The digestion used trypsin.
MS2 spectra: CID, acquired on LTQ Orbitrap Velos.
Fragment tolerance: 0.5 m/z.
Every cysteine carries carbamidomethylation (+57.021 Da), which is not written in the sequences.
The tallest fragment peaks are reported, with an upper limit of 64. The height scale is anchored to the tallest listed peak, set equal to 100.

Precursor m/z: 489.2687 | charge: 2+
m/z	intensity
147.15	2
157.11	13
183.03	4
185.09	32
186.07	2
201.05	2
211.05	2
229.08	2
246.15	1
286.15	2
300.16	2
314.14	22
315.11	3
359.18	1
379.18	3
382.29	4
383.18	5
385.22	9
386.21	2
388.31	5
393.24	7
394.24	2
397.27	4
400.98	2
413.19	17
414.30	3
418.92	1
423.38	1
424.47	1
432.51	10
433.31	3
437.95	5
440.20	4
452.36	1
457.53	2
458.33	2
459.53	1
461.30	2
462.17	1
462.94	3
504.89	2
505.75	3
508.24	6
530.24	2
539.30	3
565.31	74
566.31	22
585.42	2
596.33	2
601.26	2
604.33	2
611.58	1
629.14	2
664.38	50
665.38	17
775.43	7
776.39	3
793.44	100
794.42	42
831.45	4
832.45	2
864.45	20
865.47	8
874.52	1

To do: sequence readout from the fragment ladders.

Precursor: m/z 489.2687; charge: 2+; neutral mass: 976.523 Da.

Reading from the C-terminal end, the y series starts at water plus a proton (19.018):
y1 147.15: +128.13 = K/Q
y3 393.24: +246.09 = a gap that may be D + M, or F + V, or M(+15.99) + V (this step gives no order)
y4 508.24: +115.00 = D
y5 565.31: +57.07 = G
y6 664.38: +99.07 = V
y7 793.44: +129.06 = E
y8 864.45: +71.01 = A
Remaining mass between the last y ion and MH+: 113.08 = L/I

In the b series, reading runs from the N-terminus and begins at a proton (1.007):
b2 185.09: +184.08 = a gap that may be A + L/I, or P + S (this step gives no order)
b3 314.14: +129.05 = E
b4 413.19: +99.05 = V
b? 831.45: +418.26 = a gap, not read here
Gap between the last b ion and the whole peptide (MH+, less water): 128.07 = K/Q

So far the sequence reads LAEVGD[gap 246.09](K/Q), with masses in place of the unread parts. Read L as L or I.

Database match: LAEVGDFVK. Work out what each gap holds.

FV weighs 246.137, for the gap of 246.09.
The whole peptide comes to 976.523 Da, against 976.523 measured.

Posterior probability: 0.99
Peak labels:
147.15: y1
157.11: a2
185.09: b2
314.14: b3
385.22: a4
393.24: y3
394.24: y3 isotope
397.27: y7^2+
413.19: b4
414.30: b4 isotope
508.24: y4
565.31: y5
566.31: y5 isotope
664.38: y6
665.38: y6 isotope
775.43: y7-H2O
793.44: y7
794.42: y7 isotope
831.45: b8
832.45: b8 isotope
864.45: y8
865.47: y8 isotope